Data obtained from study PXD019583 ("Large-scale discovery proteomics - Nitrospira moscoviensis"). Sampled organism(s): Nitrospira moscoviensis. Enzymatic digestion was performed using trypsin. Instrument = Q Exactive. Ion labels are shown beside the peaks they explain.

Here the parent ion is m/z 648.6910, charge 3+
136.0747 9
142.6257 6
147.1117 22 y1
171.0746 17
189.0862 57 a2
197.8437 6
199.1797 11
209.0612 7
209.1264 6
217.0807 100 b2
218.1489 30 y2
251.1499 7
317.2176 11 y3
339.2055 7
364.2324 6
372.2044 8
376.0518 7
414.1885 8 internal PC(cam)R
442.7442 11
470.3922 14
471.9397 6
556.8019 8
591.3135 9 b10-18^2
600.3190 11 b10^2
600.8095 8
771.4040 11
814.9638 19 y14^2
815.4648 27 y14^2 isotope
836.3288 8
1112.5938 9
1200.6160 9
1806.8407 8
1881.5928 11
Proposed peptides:
#1 SEVPC(cam)RPLFLLDSLVAK, probability 0.90
Modified residues: carbamidomethylation on C5; Theoretical neutral mass: 1943.0550 Da; Mass error: -2.0 ppm; Cleavages seen: 6 of 16; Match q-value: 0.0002